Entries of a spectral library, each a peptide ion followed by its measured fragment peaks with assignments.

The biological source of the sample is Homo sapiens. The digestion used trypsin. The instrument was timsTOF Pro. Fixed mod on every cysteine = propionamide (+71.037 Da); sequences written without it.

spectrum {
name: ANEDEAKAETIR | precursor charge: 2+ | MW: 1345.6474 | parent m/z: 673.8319
peak_mz, Height, Ion
200.1458, 56, 
298.1258, 61, 
310.4089, 56, 
315.1292, 54, b3+
374.1180, 88, int(EDE)
374.1331, 57, 
387.2224, 65, 
389.2535, 189, y3+
423.4859, 73, 
438.1610, 62, 
450.7534, 63, 
459.2553, 149, y8++
460.2675, 74, 
491.2268, 54, 
496.1632, 54, 
516.7668, 69, y9++
516.7775, 160, 
518.2936, 195, y4+
553.2987, 61, 
559.2007, 72, b5+
560.2059, 73, 
563.2859, 55, 
564.2808, 94, 
567.3259, 70, 
570.1658, 84, 
572.2920, 113, y10-H2O++
579.7739, 64, 
581.2923, 300, y10++
581.8130, 70, 
588.2878, 58, 
589.3337, 999, y5+
606.2894, 55, 
613.2723, 52, 
615.2868, 168, 
630.2367, 57, b6+
638.3140, 214, y11++
638.8141, 280, y11++ M+1
643.3149, 100, 
643.7971, 97, 
644.2970, 97, 
647.3146, 74, 
648.7969, 63, 
664.8242, 106, parent-H2O++
665.3256, 438, parent-NH3++
665.8176, 134, 
666.8053, 80, 
669.2938, 61, 
717.4260, 933, y6+
788.4252, 53, 
788.4600, 630, y7+
801.4127, 117, 
829.3665, 61, b8+
903.4471, 95, 
917.5016, 374, y8+
962.3442, 54, 
990.4914, 111, 
1015.5146, 62, y9-NH3+
1032.5319, 335, y9+
1047.5134, 126, 
1143.5491, 54, y10-H2O+
1144.5695, 56, 
1161.5782, 212, y10+
1162.5647, 166, 
1163.5831, 93, 
}
Probability: 99%

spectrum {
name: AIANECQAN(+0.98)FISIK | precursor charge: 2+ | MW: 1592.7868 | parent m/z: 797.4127
peak_mz, Height, Ion
309.1234, 128, 
347.2303, 291, y3+
361.2053, 178, 
371.1589, 427, 
371.1950, 119, 
408.2249, 118, 
413.2162, 122, 
460.3161, 206, y4+
467.2777, 118, 
484.2789, 131, 
485.2787, 257, 
499.2541, 149, b5+
502.2906, 233, 
522.2713, 245, 
529.2684, 166, 
536.2809, 180, 
537.2761, 122, 
539.2613, 120, 
569.3788, 288, 
589.8291, 118, 
590.8329, 122, 
597.3660, 178, 
607.3819, 232, y5+
615.3693, 179, 
621.3141, 147, 
621.3751, 123, 
633.2837, 144, 
640.4166, 999, 
647.3506, 134, 
652.8137, 282, 
653.3137, 483, 
666.8321, 146, 
667.3270, 170, 
676.3267, 180, 
683.3512, 283, 
722.4103, 602, y6+
790.4007, 154, 
793.4486, 390, y7+
824.4985, 119, 
830.3850, 237, 
832.3706, 149, 
846.4437, 202, 
863.3749, 417, 
864.3757, 523, 
904.4707, 137, y8-NH3+
921.5007, 164, y8+
929.4464, 142, 
930.4529, 239, 
947.4921, 142, 
976.4594, 264, 
977.4608, 504, 
1010.5613, 178, 
1011.5559, 284, 
1076.5210, 222, 
1078.5217, 149, y9-NH3+
1081.6013, 485, 
1089.5317, 188, 
1090.5444, 215, 
1095.5496, 151, y9+
1096.5571, 353, 
1156.5887, 140, 
1203.6316, 179, 
1241.6154, 245, 
1306.6155, 270, 
}
Probability: 90%